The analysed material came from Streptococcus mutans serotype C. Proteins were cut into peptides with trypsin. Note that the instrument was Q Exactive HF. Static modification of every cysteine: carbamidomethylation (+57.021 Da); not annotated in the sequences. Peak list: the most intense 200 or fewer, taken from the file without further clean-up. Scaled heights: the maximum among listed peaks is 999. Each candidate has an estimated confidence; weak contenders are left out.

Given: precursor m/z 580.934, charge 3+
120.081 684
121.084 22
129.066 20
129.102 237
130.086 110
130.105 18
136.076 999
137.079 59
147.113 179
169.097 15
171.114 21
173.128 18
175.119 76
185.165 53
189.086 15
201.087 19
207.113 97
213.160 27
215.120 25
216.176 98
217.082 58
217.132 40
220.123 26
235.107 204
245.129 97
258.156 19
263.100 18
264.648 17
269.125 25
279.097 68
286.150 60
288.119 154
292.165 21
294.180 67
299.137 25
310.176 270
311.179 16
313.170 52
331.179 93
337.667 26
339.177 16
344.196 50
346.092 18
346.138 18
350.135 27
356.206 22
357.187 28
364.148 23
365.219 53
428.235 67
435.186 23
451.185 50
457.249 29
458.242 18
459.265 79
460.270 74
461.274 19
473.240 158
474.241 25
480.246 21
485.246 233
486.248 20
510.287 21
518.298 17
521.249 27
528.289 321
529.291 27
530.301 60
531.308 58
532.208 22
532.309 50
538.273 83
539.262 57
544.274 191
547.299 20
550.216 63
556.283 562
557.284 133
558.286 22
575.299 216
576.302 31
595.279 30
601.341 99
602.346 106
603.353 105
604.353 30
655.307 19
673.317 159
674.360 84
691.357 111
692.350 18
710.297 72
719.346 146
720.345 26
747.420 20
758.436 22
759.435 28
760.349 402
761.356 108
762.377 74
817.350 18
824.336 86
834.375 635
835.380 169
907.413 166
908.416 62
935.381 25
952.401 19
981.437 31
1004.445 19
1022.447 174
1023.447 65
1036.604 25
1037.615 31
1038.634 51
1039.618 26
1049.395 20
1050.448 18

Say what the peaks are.
- y1 +K, 147.11
- y2 +Y, 310.18
- y3 +Y, 473.24
- y4 +A, 544.27
- y5 +E, 673.32
- y6 +S, 760.35
- y7 +F, 907.41
- y8 +D, 1022.45
- b2 +ER, 286.15
- b3 +A, 357.19
- b4 +Q, 485.25
- b5 +A, 556.28
- b6 +Y, 719.35
- b7 +D, 834.38
- b8 +F, 981.44
- y1-H2O, 129.10
- y1-NH3, 130.09
- y2-H2O, 292.17
- y5-H2O, 655.31
- y8-H2O, 1004.45
- b2-NH3, 269.13
- b3-H2O, 339.18
- b5-H2O, 538.27
- b5-NH3, 539.26
- b7-NH3, 817.35
- a2, 258.16
- a4, 457.25
- a5, 528.29
- int. SE-CO, 189.09
- int. EA, 201.09
- int. AY-CO, 207.11
- int. SE, 217.08
- int. AY, 235.11
- int. DF, 263.10
- int. YD, 279.10
- int. SEA, 288.12
- int. FSE-H2O, 346.14
- int. AYD, 350.14
- int. RAQ, 356.21
- int. FSE, 364.15
- int. FSEA, 435.19
- int. SEAY, 451.19
- imm F, 120.08
- imm Y, 136.08
- imm F iso1, 121.08
- y1-H2O iso1, 130.11
- imm Y iso1, 137.08
- y2 iso1, 311.18
- y3 iso1, 474.24
- b4 iso1, 486.25
- a5 iso1, 529.29
- b5 iso1, 557.28
- b5 iso2, 558.29
- b6 iso1, 720.35
- y6 iso1, 761.36
- b7 iso1, 835.38
- y7 iso1, 908.42
- y8 iso1, 1023.45

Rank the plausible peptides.
ERAQAYDFSEAYYK 0.99
Probably mixed in: KAMPFVNQNDDDAFK (3+), giving y2 294.18, b3 331.18, y3 365.22, b4 428.24, y4 480.25, b5 575.30, y6 710.30, y7 824.34, y8 952.40